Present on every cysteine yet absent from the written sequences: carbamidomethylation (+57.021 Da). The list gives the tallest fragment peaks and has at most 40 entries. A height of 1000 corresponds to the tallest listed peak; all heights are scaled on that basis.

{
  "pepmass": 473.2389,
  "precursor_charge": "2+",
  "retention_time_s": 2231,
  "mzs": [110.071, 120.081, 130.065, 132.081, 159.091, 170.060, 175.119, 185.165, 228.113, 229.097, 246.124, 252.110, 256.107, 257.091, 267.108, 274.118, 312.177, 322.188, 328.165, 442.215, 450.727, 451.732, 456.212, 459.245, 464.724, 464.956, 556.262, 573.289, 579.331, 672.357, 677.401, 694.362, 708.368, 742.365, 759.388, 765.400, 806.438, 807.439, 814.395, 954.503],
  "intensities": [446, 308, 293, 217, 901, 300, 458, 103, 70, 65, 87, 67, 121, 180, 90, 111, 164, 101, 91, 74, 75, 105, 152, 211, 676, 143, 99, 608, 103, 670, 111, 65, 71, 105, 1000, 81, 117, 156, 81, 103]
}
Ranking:
1. WSVNFHR | 0.99
Modifications: none
Mass error: +1.7 ppm
Matched intensity: 68%
Backbone bonds with an ion: 6 of 6
From protein: Fizzy-related protein homolog (FZR1, Q9UM11)
Protein positions: 57-63
Species: Homo sapiens
Measured neutral mass: 944.463 Da
Residues whose order the peaks leave open: none
Ion assignments: 110.071 immonium H, 120.081 immonium F, 159.091 immonium W, 175.119 y1, 246.124 a2, 256.107 b2-H2O, 274.118 b2, 312.177 y2, 328.165 y5-NH3++, 442.215 y3-NH3, 459.245 y3, 464.724 precursor-NH3++, 556.262 y4-NH3, 573.289 y4, 672.357 y5, 742.365 y6-NH3, 759.388 y6

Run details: The analysed material came from Homo sapiens. Peptides were fragmented with HCD.